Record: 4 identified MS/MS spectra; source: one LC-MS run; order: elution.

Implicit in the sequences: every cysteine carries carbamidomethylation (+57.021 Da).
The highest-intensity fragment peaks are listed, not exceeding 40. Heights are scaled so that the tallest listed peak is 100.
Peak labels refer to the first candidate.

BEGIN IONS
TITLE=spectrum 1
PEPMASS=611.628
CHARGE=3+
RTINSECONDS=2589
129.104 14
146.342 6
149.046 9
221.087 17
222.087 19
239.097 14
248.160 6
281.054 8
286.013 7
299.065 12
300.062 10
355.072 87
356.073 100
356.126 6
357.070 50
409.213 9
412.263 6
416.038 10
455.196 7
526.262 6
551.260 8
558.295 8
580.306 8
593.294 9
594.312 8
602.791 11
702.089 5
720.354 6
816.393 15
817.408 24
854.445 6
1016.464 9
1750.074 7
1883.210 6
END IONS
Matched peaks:
248.160,y2 +TK
720.354,y7
817.408,y8 +P
409.213,y8^2
816.393,b7
1016.464,b9 +AE
129.104,y1-H2O
Interpretation: RSELSQDAEPAGSQETK
Probability correct: 90%
PTMs: none
Molecular formula: C73H121N23O32
Order taken from the database: R1-D7, A8-E9, A11-E15, T16-K17

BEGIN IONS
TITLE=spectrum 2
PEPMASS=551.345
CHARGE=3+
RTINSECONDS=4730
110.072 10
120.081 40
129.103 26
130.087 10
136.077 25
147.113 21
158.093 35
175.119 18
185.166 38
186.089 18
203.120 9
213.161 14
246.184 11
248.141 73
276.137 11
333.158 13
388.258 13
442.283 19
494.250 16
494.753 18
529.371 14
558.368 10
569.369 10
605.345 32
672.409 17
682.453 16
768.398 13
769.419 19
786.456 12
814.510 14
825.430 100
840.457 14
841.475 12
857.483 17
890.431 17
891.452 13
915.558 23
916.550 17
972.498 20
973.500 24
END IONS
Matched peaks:
147.113,y1 +K
246.184,y2 +V
388.258,y4 +AA
558.368,y6 +GI
672.409,y7 +N
786.456,y8 +N
857.483,y9 +A
213.161,b2 +VI
569.369,b5 +EKV
682.453,b6 +L
129.103,y1-H2O
130.087,y1-NH3
769.419,y8-NH3
840.457,y9-NH3
185.166,a2
Interpretation: VIEKVLIANNGIAAVK
Probability correct: 99%
PTMs: none
Molecular formula: C75H134N20O21
Order taken from the database: V1-I2, E3-V5, G11-I12

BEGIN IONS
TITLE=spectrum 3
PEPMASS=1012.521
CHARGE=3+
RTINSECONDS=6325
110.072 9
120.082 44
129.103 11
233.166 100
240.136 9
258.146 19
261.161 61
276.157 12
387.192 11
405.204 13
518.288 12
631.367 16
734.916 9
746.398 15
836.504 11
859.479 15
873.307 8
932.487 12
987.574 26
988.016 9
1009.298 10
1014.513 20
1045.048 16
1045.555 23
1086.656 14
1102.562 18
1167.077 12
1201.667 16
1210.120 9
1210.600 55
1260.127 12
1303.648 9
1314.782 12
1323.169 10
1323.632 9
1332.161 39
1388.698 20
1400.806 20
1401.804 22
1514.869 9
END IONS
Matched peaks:
276.157,y2 +EK
405.204,y3 +E
631.367,y5 +LL
746.398,y6 +D
859.479,y7 +L
987.574,y8 +K
1086.656,y9 +V
1400.806,y12 +SNL
261.161,b2 +FI
129.103,y1-H2O
258.146,y2-H2O
387.192,y3-H2O
233.166,a2
120.082,F immonium
1401.804,y12 13C
Interpretation: FIIGSVSEDNSEDEISNLVKLDLLEEK
Probability correct: 90%
PTMs: none
Molecular formula: C132H215N31O50
Order taken from the database: F1-I2, I3-I15, S16-L18, E26-K27

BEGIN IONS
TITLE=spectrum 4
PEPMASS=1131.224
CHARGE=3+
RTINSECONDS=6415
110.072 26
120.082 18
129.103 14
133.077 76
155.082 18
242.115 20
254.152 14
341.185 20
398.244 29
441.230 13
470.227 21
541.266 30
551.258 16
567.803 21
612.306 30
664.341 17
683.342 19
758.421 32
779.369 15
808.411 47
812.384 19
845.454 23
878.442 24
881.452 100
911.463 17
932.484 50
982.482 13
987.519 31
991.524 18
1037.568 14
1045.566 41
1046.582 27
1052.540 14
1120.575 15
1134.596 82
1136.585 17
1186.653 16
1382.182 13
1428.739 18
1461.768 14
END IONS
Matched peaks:
398.244,y4
881.452,y10
441.230,y10^2
1134.596,y13 +PGV
567.803,y13^2
242.115,b3 +[Acetyl]-AAG
341.185,b4 +V
470.227,b5 +E
541.266,b6 +A
612.306,b7 +A
683.342,b8 +A
812.384,b9 +E
911.463,b10 +V
982.482,b11 +A
129.103,y1-H2O
1382.182,y29-NH3^2
155.082,internal PG
254.152,internal PGV
Interpretation: [Acetyl]-AAGVEAAAEVAATEIKMEEESGAPGVPSGNGAPGPK
Probability correct: 90%
PTMs: acetylation on the N-terminus
Molecular formula: C143H231N39O54S
Order taken from the database: A1-G3, A12-A23, P24-V26, P27-A32, P33-K36

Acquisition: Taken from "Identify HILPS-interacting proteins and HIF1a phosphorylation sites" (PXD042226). Sample source (organism): Homo sapiens. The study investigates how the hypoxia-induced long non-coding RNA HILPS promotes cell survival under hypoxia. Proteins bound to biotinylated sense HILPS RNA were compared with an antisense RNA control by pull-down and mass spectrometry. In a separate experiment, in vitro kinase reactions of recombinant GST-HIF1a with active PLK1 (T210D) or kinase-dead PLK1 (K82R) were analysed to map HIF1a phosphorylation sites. Proteins were proteolysed with trypsin. MS/MS on Q Exactive, fragmentation by HCD.